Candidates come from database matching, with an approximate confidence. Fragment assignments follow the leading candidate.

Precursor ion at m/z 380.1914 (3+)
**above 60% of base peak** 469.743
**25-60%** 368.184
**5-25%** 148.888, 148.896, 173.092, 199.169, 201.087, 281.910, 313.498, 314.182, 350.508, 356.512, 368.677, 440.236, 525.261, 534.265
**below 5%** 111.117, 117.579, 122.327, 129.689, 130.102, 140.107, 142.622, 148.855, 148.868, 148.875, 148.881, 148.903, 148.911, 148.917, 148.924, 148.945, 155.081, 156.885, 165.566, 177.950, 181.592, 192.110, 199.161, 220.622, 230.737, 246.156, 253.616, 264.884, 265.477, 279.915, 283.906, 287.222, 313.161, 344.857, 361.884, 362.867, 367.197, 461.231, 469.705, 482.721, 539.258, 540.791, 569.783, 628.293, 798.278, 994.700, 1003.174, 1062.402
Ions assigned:
- a2, 173.092
- y3(2+), 192.110
- b2, 201.087
- y4(2+), 220.622
- y2, 246.156
- y6(2+), 313.161
- y8(3+), 313.498
- y9(3+), 356.512
- b3-H2O, 367.197
- b3-NH3, 368.184
- y7-H2O(2+), 368.677
- y4, 440.236
- y8-NH3(2+), 461.231
- y8(2+), 469.743
- y9-H2O(2+), 525.261
- y9(2+), 534.265
- parent(2+), 569.783
- b5, 628.293
Rank 1: AEK[Propionyl]ENAGHAR
Confidence: 90%
PTMs: propionylation on K3 | Elemental formula: C46H75N17O17 | Theoretical neutral mass: 1137.5527 Da | Explained intensity: 62% | Protein match: Uncharacterized protein (NVIE_002240, A0A060HCG6) | Residues the ladder does not order: K3-E4, A9-R10

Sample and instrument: Sample conditions: organism: Acanthamoeba castellanii; extract: acid-extracted histones. Peptides were generated by digestion with trypsin. Precursors were fragmented using CID; instrument: Orbitrap Fusion Lumos.